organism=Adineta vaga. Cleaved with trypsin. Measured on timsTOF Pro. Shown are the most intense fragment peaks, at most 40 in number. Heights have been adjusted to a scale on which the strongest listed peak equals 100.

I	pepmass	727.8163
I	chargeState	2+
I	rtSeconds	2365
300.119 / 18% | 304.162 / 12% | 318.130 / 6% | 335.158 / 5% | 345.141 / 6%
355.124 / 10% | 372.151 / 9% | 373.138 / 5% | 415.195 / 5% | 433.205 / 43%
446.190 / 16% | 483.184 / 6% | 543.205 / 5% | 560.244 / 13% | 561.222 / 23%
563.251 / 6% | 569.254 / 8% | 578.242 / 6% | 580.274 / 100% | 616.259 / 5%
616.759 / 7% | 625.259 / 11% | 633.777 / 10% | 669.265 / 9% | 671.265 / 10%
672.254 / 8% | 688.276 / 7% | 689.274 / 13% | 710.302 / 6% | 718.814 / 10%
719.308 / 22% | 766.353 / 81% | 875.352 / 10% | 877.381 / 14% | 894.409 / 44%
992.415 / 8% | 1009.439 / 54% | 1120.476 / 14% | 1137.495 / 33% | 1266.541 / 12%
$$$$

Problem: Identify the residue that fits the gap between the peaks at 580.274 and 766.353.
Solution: Gap 186.079: tryptophan (W), residue mass 186.079.

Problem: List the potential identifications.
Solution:
* TSEQDQWFEER (99%)

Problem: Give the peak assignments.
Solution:
b3-H2O: 300.119
y2: 304.162
b3: 318.130
int(SEQ): 345.141
int(EQD-H2O): 355.124
int(QDQ): 372.151
int(EQD): 373.138
y3-H2O: 415.195
y3: 433.205
b4: 446.190
b5-H2O: 543.205
y8-H2O²⁺: 560.244
b5: 561.222
y4-NH3: 563.251
y8²⁺: 569.254
y4: 580.274
y9-NH3²⁺: 625.259
y9²⁺: 633.777
b6-H2O: 671.265
b6-NH3: 672.254
b6: 689.274
p-H2O²⁺: 718.814
y5: 766.353
b7: 875.352
y6-NH3: 877.381
y6: 894.409
y7-NH3: 992.415
y7: 1009.439
y8-NH3: 1120.476
y8: 1137.495
y9: 1266.541

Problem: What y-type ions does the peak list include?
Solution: y2, y3, y4, y5, y6, y7, y8 and y9.

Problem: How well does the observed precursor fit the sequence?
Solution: Referenced to the computed m/z of 727.8128, the error is +4.9 ppm.

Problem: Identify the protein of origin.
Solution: PX domain-containing protein (EDS130_LOCUS15795, A0A814IAB2, Adineta ricciae), residues 350 to 360 (other genes whose proteins hold it: 1).

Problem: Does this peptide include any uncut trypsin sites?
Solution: Missed cleavages: none.